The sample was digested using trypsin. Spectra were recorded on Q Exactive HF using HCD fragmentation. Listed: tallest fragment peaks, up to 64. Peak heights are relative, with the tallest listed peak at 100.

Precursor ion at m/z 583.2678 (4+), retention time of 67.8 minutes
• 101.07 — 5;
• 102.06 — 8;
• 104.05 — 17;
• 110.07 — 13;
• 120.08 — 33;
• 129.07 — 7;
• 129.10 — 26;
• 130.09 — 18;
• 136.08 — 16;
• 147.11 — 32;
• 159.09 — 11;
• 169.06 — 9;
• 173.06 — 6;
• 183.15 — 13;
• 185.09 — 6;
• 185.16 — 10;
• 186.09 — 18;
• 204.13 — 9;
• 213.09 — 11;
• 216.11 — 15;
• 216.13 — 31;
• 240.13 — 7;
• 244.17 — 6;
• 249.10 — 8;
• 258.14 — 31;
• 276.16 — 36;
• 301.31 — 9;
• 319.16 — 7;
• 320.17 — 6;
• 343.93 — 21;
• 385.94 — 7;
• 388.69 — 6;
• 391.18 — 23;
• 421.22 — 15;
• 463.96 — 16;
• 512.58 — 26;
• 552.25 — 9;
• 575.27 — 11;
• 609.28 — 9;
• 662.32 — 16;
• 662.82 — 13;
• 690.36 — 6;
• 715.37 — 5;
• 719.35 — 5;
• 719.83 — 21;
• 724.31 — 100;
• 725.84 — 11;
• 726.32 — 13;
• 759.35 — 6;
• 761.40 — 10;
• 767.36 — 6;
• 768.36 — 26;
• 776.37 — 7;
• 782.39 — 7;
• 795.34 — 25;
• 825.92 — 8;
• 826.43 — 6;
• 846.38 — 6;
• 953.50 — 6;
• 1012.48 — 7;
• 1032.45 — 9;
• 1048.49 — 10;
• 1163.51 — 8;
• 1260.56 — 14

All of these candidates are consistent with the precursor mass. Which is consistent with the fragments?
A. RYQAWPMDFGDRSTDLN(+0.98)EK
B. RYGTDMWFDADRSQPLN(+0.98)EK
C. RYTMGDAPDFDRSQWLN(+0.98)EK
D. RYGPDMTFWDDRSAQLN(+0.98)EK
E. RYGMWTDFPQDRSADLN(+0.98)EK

RYTMGDAPDFDRSQWLN(+0.98)EK, labeled C. Totals of matched b and y ions: 4 for A, 5 for B, 14 for C, 4 for D and 7 for E.

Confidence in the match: secure
Fragment ions: 101.07: Imm-Q, 102.06: Imm-E, 104.05: Imm-M, 120.08: Imm-F, 129.10: y1-H2O, 130.09: y1-NH3, 136.08: Imm-Y, 147.11: y1, 159.09: Imm-W, 173.06: int. GD, 185.09: int. PD-CO, 213.09: int. PD, 258.14: y2-H2O, 276.16: y2, 320.17: b2, 391.18: y3, 421.22: b3, 512.58: y12 3+, 552.25: b4, 609.28: b5, 662.32: y10 2+, 690.36: y5, 719.83: y11 2+, 724.31: b6, 759.35: y12-H2O 2+, 768.36: y12 2+, 795.34: b7